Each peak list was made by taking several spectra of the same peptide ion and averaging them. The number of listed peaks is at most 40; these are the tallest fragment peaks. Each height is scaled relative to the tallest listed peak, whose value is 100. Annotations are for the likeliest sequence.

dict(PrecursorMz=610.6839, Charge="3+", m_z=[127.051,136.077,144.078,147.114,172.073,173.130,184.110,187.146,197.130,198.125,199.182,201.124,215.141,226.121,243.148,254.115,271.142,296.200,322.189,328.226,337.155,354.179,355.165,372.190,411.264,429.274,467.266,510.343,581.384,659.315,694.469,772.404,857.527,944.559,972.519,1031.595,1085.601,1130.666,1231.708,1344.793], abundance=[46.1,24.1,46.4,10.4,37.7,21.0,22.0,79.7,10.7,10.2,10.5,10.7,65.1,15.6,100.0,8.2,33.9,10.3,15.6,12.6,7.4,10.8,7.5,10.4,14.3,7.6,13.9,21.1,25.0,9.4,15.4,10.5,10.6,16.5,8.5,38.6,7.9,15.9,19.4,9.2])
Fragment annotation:
- 147.114: y1
- 187.146: y3^2
- 510.343: y4
- 581.384: y5
- 694.469: y6
- 857.527: y7
- 429.274: y7^2
- 944.559: y8
- 1031.595: y9
- 1130.666: y10
- 1231.708: y11
- 1344.793: y12
- 254.115: b2-H2O
- 355.165: b3-H2O
- 322.189: internal IAH
- 328.226: internal TII
- 136.077: Imm-Y
Top candidate: [Carboxymethyl]-NVTIITVSSYIAHLLK, 99%
Modifications: carboxymethylation on the N-terminus; Formula: C84H140N20O25; Theoretical neutral mass: 1829.0298 Da; Intensity explained: 39%; Backbone bonds with an ion: 11 of 15; Source protein: Uncharacterized HTH-type transcriptional regulator YciT (yciT, P76034); Residues: 111-126

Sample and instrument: The sample comes from Escherichia coli. Fragmentation was done with HCD.